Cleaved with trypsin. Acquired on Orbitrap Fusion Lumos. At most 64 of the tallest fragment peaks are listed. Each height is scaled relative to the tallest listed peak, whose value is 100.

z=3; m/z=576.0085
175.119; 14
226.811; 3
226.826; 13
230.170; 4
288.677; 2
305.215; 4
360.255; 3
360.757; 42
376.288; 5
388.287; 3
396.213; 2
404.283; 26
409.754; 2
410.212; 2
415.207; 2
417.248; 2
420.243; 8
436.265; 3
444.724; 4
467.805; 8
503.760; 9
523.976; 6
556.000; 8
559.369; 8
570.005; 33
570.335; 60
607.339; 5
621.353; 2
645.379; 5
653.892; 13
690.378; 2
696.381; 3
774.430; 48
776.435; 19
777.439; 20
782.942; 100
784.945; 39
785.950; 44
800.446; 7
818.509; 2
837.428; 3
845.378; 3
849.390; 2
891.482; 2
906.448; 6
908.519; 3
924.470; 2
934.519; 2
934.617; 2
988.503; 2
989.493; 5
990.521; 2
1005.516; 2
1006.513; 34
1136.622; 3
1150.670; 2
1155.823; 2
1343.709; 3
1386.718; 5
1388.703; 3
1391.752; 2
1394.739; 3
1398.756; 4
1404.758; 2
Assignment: (tmtpro)-DRSEVDLK(tmtpro)R [strong]
Modifications: a TMTpro tag on the N-terminus and a TMTpro tag on K8 | Molecular formula: C61[13C]14H130N18[15N]4O23 | Theoretical neutral mass: 1725.0030 Da | Precursor error: +0.4 ppm | Bonds covered: 6 of 8 | Precursor neutral mass: 1725.004 Da | Order not shown by the fragments: S3-E4, L7-K8
Peak labels:
* 570.335 = prec-NH3(3+)
* 360.757 = y3(2+)
* 1006.513 = b6
* 570.005 = prec-H2O(3+)
* 175.119 = y1
* 653.892 = y8(2+)
* 503.760 = b6(2+)
* 467.805 = y5(2+)
* 420.243 = b1
* 989.493 = b6-NH3
* 645.379 = y8-NH3(2+)
* 305.215 = intact tag
* 436.265 = y8(3+)
* 891.482 = b5
* 1150.670 = y7
* 288.677 = b2(2+)
* 409.754 = y4-NH3(2+)
* 988.503 = b6-H2O
* 818.509 = y4-NH3